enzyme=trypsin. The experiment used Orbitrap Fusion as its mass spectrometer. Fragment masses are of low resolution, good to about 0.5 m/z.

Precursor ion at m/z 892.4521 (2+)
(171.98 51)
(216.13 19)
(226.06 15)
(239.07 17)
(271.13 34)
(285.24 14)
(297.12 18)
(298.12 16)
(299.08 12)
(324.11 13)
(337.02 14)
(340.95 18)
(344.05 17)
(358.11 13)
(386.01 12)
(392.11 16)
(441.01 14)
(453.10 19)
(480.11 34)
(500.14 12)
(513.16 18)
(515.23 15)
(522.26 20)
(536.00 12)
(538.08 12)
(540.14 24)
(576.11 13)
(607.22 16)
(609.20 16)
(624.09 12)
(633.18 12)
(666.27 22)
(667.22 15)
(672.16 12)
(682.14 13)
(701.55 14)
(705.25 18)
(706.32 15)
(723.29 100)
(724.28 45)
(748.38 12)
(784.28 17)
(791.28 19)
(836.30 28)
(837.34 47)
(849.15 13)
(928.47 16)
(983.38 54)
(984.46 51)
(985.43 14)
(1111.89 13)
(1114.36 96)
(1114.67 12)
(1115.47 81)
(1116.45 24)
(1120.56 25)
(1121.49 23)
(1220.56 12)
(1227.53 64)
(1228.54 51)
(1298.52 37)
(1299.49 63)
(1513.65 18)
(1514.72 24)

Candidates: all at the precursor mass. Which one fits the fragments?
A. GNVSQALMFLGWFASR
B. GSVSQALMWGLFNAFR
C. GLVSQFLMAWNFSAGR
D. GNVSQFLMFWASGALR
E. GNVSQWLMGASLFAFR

Answer: A
b and y ions matched in the spectrum: 12 for A, 0 for B, 3 for C, 7 for D and 8 for E.

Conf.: confident
Identified fragments:
ion	m/z
b2	171.98
b3	271.13
b4-NH3	340.95
b4	358.11
y4	480.11
b6-NH3	540.14
y5	666.27
y6-H2O	705.25
y6	723.29
y6 isotope	724.28
y13-H2O^2	748.38
b8-NH3	784.28
y7	836.30
y8	983.38
y9	1114.36
y10	1227.53
y10 isotope	1228.54
y11	1298.52
y13	1513.65